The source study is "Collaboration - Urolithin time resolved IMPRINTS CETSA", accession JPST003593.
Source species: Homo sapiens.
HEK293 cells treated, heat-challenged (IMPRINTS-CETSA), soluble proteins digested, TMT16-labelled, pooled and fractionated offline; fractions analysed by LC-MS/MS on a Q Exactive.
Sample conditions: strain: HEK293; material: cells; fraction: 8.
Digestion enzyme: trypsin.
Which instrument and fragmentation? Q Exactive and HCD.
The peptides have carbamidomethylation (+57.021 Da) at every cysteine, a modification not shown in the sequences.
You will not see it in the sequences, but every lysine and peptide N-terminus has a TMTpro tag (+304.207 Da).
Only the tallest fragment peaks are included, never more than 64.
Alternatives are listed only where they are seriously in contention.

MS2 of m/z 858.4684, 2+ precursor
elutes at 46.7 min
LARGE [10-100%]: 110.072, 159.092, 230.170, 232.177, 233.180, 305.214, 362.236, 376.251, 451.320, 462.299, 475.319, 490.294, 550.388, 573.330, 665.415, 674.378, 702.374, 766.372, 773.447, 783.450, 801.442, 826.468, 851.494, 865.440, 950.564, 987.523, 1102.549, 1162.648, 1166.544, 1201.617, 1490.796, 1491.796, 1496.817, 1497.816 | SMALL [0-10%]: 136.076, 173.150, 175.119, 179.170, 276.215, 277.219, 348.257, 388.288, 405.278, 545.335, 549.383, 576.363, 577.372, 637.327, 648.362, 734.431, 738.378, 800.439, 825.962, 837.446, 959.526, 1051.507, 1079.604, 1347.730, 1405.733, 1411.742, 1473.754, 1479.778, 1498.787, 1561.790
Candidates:
1) GQM(+15.99)EVWDVK (99%)
Matched intensity: 64% | Measured neutral mass: 1714.922 Da
Peak assignments:
  550.388 y2
  451.320 y1
  702.374 b4-CH4SO
  1102.549 b7-CH4SO
  801.442 b5-CH4SO
  851.494 y4
  826.468 p-CH4SO++
  665.415 y3
  490.294 b2
  305.214 cleaved tag
  362.236 b1
  766.372 b4
  462.299 a2
  865.440 b5
  1201.617 b8-CH4SO
  573.330 b3-CH4SO
  987.523 b6-CH4SO
  950.564 y5
  1166.544 b7
  159.092 W immonium
  1162.648 y7-CH4SO
  837.446 a5
  738.378 a4
  1079.604 y6
  637.327 b3